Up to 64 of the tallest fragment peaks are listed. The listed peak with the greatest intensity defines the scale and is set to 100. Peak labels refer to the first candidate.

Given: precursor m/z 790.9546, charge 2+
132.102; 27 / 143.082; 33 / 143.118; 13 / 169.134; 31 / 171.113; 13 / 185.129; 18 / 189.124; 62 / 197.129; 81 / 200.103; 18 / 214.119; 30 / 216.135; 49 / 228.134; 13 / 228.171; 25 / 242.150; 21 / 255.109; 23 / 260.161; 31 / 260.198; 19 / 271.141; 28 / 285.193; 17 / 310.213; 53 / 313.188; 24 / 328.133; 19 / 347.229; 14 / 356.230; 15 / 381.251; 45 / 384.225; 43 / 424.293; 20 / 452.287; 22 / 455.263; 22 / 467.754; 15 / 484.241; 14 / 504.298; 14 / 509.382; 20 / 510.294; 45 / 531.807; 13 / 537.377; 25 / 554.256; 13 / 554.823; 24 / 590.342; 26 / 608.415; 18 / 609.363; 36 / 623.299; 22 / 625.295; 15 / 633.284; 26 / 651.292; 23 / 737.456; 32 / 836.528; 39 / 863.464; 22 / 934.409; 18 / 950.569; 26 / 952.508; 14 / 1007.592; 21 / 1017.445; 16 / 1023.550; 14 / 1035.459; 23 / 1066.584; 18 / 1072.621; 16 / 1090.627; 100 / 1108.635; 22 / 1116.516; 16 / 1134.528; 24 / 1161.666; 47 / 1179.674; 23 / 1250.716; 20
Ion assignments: y_1 132.102, y_2 189.124, y_3 260.161, b_2 228.171, b_4 424.293, b_5 537.377, b_6 608.415, b_7 737.456, b_8 836.528, b_9 950.569, b_10 1007.592, b_10^2 504.298, b_11 1108.635, b_11^2 554.823, b_12 1179.674, b_12^2 590.342, b_13 1250.716, y_2-H2O 171.113, y_3-H2O 242.150, y_4-H2O 313.188, b_11-H2O 1090.627, b_12-H2O 1161.666, a_5 509.382, internal AAG 200.103, internal AAA 214.119, internal VNG 271.141, internal PVI 310.213, internal PVIA 381.251, internal PVIAE 510.294, internal PVIAEV 609.363
Proposed peptide: KVPVIAEVNGTAAAAGL [firm]
PTMs: none
Elemental formula: C70H121N19O22
Protein match: Enoyl-CoA hydratase domain-containing protein 3, mitochondrial (ech-2, D1MN80)
Protein positions: 125-141
Protein's organism: Caenorhabditis elegans
Specificity: one end was not made by the enzyme

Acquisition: The sample under study is from Caenorhabditis elegans. Sample details: strain: syp-4::ha(ie29); gfp::cosa-1(meIs8); genotype: HA-tagged SYP-4, GFP-tagged COSA-1; material: meiotic nuclei from germline; time: young adult (48 hours after L1); medium: peptone-enriched nematode growth medium with E. coli OP50; treatment: bait: anti-HA antibody (SYP-4::HA); extract: anti-HA immunoprecipitation, in-gel digestion. For digestion, chymotrypsin was used.